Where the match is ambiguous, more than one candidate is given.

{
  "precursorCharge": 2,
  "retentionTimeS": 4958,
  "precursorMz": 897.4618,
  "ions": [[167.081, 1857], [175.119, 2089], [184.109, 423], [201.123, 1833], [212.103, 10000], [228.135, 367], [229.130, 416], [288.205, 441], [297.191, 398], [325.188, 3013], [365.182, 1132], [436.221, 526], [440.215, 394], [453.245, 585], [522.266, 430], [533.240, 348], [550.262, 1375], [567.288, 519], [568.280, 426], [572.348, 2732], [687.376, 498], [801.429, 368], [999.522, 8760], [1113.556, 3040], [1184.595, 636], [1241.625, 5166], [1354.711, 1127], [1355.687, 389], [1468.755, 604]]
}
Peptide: DIPNLGANPTNDGNLIR (0.99)
Chemical formula: C75H124N24O27 | Bond coverage: 11 of 16 | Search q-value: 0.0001 | Measured neutral mass: 1792.909 Da
Labelled peaks:
- 212.103: internal-PN
- 999.522: y9+
- 1241.625: y12+
- 1113.556: y10+
- 325.188: internal-IPN
- 572.348: y5+
- 175.119: y1+
- 201.123: a2+
- 1354.711: y13+
- 1184.595: y11+
- 1468.755: y14+
- 453.245: internal-PNLGA
- 567.288: internal-PNLGAN
- 687.376: y6+
- 288.205: y2+
- 184.109: internal-PN-CO
- 440.215: b4+
- 801.429: y7+
- 228.135: internal-NL

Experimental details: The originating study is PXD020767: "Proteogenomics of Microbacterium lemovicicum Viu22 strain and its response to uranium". Sample organism: Microbacterium sp. LEw-1055. Experimental condition: strain: Viu22. Digestion was done with trypsin. Run on Q Exactive HF.